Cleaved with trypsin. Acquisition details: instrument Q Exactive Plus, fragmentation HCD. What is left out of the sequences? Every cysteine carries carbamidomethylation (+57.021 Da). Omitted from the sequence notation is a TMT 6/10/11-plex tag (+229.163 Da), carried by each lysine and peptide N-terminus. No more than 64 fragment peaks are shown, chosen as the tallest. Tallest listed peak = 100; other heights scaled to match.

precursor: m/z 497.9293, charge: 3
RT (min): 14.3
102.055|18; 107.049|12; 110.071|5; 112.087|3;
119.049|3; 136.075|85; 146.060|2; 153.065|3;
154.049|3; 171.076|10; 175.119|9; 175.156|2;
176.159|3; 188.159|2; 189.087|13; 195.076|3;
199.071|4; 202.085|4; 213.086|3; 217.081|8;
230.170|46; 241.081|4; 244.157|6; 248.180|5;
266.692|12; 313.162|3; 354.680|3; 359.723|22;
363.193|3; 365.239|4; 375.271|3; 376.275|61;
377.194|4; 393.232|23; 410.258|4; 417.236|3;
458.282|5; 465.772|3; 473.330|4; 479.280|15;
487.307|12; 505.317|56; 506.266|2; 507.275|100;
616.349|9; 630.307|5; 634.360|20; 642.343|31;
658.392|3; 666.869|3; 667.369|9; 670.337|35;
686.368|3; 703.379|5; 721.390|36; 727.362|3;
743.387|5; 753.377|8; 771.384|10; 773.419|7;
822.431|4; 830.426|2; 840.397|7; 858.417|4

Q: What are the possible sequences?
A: YNYTSEEK
Estimated probability: 0.99

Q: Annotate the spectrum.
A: 376.275 = y1, 505.317 = y2, 634.360 = y3, 721.390 = y4, 822.431 = y5, 393.232 = b1, 507.275 = b2, 670.337 = b3, 771.384 = b4, 858.417 = b5, 487.307 = y2-H2O, 244.157 = y2-H2O++, 616.349 = y3-H2O, 703.379 = y4-H2O, 753.377 = b4-H2O, 365.239 = a1, 479.280 = a2, 642.343 = a3, 743.387 = a4, 830.426 = a5, 171.076 = int. TS-H2O, 189.087 = int. TS, 199.071 = int. SE-H2O, 217.081 = int. SE, 102.055 = immonium E, 136.075 = immonium Y, 230.170 = whole tag

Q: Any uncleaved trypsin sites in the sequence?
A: Missed sites: 0.

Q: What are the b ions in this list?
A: b1, b2, b3, b4 and b5.

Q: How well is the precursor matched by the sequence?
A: The theoretical m/z is 497.9292, which gives an error of +0.1 ppm.

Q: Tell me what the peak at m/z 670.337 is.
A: m/z 670.337 is identified as b3, representing the first 3 residues (YNY), charge 1+.